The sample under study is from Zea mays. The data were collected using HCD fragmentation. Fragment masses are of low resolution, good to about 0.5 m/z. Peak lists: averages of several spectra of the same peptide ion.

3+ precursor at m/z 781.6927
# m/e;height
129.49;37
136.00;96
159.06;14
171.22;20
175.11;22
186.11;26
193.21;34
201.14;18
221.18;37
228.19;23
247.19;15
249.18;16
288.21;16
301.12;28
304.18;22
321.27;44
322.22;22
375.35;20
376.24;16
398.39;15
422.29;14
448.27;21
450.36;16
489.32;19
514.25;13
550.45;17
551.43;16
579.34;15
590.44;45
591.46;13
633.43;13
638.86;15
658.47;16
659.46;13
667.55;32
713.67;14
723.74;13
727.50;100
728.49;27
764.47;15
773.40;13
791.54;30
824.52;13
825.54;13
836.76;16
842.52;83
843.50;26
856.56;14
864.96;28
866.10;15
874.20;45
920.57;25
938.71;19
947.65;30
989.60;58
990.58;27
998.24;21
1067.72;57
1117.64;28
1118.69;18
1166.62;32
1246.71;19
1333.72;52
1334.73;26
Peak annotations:
  288.21 y2
  375.35 y3
  489.32 y4
  590.44 y5
  727.50 y6
  842.52 y7
  989.60 y8
  1117.64 y9
  1246.71 y10
  1333.72 y11
  667.55 y11++
  874.20 y15++
  947.65 y16++
  998.24 y17++
  186.11 b3
  450.36 b5
  824.52 y7-H2O
  658.47 y11-H2O++
  864.96 y15-H2O++
  938.71 y16-H2O++
  579.34 b6-H2O
  764.47 b8-H2O
  321.27 a4
  175.11 y1 or b4++
  136.00 imm(Y)
  591.46 y5 iso1
  728.49 y6 iso1
  843.50 y7 iso1
  990.58 y8 iso1
  1118.69 y9 iso1
  1334.73 y11 iso1
Candidate: GAGYTFGQDISEQFN(+0.98)HTNSLR (0.95)
Modified residues: deamidation on N15 | Formula: C101H147N29O36 | Backbone bonds with an ion: 14 of 20 | Order not shown by the fragments: G1-G3, G7-I10, L20-R21